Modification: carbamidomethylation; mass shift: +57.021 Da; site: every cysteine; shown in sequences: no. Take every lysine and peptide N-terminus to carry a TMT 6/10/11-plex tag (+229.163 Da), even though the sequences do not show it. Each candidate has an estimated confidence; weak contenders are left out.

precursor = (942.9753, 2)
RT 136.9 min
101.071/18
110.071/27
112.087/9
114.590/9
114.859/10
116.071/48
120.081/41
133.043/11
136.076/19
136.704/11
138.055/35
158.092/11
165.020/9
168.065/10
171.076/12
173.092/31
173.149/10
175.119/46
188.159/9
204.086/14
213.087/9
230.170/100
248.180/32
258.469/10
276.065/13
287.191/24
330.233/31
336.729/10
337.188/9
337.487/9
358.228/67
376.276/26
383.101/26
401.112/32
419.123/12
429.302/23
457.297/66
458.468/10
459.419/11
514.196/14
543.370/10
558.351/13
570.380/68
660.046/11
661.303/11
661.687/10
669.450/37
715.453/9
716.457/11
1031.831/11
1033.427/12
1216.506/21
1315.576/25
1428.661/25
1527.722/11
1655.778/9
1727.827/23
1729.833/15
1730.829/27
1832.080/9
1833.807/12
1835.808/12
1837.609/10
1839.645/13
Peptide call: GAVLVCDMSSNFLSR - high, 85%
Mods: only the fixed ones
Calculated mass: 1883.9436 Da
Error: -4.0 ppm
Matched intensity: 46%
From protein: Phosphoserine aminotransferase (Psat1, Q99K85)
Residues: 170-184
Species: Mus musculus
Precursor neutral mass: 1883.936 Da
Fragment annotation: 175.119 y1+ | 1216.506 y10+ | 1315.576 y11+ | 1428.661 y12+ | 1527.722 y13+ | 287.191 b1+ | 358.228 b2+ | 457.297 b3+ | 570.380 b4+ | 669.450 b5+ | 158.092 y1-NH3+ | 330.233 a2+ | 429.302 a3+ | 112.087 immonium R-NH3 | 120.081 immonium F | 133.043 immonium C(cam) | 230.170 cleaved tag

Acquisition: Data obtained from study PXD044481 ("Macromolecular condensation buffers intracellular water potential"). The sample originates from Mus musculus. Experimental condition: material: primary lung fibroblasts; tmt channels: control, hypoosmotic, hyperosmotic, low temperature, high temperature (duplicates) mixed in one run. The enzyme used for digestion was trypsin. For these measurements the instrument was Q Exactive and fragmentation was done by HCD.